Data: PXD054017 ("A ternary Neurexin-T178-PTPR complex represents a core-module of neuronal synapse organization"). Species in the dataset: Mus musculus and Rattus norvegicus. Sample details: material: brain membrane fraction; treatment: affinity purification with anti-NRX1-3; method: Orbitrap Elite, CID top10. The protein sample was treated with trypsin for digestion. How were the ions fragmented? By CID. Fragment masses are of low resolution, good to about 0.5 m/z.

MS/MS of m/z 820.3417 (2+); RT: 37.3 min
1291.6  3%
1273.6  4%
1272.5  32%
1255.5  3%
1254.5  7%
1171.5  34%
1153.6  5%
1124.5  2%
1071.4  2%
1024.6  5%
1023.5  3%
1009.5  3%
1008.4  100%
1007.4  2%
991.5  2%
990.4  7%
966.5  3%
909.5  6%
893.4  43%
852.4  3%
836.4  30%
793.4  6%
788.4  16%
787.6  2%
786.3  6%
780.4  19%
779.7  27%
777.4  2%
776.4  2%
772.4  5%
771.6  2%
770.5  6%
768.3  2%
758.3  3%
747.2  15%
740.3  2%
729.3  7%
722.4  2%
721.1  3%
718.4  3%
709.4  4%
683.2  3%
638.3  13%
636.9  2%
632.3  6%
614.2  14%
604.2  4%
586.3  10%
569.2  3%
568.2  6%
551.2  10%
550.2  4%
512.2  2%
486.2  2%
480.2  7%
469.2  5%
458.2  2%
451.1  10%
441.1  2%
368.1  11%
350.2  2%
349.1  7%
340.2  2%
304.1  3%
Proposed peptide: M(ox)GYTYN(deam)GPTSAMSSR (prob. 99%)
Formula: C67H102N18O26S2 | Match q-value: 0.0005 | Source protein: Claudin-10 (Cldn10, Q9Z0S6) | Protein's organism: Mus musculus | Neutral mass: 1638.669 Da
Fragment matches: 1008.4 (y_10), 893.4 (y_9), 1171.5 (y_11), 1272.5 (y_12), 836.4 (y_8), 747.2 (b_6), 614.2 (b_5-18), 638.3 (y_6), 368.1 (b_3), 551.2 (y_5), 586.3 (y_11^2), 451.1 (b_4-18), 1254.5 (y_12-18), 480.2 (y_4), 729.3 (b_6-18), 349.1 (y_3), 990.4 (y_10-18), 786.3 (b_7-18), 632.3 (b_5), 1153.6 (y_11-18), 469.2 (b_4), 604.2 (a_5), 718.4 (y_13^2), 1009.5 (y_10 isotope), 1291.6 (b_12), 636.9 (y_12^2), 991.5 (y_10-18 isotope), 1071.4 (b_10-18), 441.1 (a_4)